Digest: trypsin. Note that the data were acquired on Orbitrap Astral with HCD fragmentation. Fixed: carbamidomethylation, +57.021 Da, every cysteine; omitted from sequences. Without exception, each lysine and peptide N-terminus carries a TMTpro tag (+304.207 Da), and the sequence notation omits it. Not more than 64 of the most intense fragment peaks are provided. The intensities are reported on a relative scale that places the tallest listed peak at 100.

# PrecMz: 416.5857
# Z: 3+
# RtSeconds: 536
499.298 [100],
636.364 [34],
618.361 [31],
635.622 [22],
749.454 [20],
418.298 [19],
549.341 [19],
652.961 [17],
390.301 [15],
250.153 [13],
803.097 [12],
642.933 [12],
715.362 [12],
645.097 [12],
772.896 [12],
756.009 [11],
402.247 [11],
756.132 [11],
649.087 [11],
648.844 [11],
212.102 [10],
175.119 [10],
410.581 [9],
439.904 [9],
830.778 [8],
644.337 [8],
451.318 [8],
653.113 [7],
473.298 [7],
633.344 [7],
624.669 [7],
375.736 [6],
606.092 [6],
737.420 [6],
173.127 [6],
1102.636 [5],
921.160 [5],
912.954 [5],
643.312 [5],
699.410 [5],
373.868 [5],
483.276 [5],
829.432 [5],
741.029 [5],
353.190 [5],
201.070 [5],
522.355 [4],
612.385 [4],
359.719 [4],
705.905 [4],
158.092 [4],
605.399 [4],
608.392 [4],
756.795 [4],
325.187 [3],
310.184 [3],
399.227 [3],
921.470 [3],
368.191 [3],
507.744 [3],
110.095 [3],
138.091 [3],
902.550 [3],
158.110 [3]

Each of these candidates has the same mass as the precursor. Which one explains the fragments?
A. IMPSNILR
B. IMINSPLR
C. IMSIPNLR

C fits best.

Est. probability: 99%
Matched peaks:
m/z 158.09: y_1-NH3+
m/z 175.12: y_1+
m/z 212.10: internal PN
m/z 250.15: y_4++
m/z 325.19: internal IPN
m/z 390.30: a_1+
m/z 402.25: y_3+
m/z 410.58: prec-H2O+++
m/z 418.30: b_1+
m/z 499.30: y_4+
m/z 549.34: b_2+
m/z 612.39: y_5+
m/z 618.36: b_3-H2O+
m/z 636.36: b_3+
m/z 699.41: y_6+
m/z 749.45: b_4+